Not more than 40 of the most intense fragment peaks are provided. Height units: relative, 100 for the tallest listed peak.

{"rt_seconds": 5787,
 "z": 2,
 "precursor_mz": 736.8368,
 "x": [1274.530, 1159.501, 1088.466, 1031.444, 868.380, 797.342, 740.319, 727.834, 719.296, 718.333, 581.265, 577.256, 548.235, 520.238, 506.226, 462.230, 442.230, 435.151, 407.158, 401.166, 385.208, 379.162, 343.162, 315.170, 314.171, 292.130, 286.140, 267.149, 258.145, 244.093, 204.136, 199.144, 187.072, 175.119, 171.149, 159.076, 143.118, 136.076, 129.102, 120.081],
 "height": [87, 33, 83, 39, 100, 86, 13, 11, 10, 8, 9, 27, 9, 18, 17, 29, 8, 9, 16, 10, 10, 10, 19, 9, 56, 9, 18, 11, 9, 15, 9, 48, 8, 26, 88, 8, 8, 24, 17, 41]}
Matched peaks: 175.119 y1; 462.230 y4; 577.256 y5; 740.319 y6; 797.342 y7; 868.380 y8; 1031.444 y9; 1088.466 y10; 1159.501 y11; 1274.530 y12; 199.144 b2; 314.171 b3; 385.208 b4; 442.230 b5; 171.149 a2; 727.834 precursor-H2O²⁺; 159.076 int. SA; 187.072 int. DA; 244.093 int. DAG; 286.140 int. VDA; 292.130 int. AGY; 343.162 int. VDAG; 407.158 int. DAGY; 136.076 imm. Y
Proposed sequence: VVDAGYAGYDSAER (prob. 0.99)
PTMs: none; Monoisotopic mass: 1471.6579 Da; Precursor neutral mass: 1471.659 Da

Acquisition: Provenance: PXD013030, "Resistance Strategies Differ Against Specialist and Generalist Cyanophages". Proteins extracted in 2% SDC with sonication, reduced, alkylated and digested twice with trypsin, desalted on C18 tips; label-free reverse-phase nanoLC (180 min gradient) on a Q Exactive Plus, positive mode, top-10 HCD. Sample conditions: organism: Synechococcus; treatment: cyanophage infection. The proteins were cleaved with trypsin. Precursors were fragmented using HCD.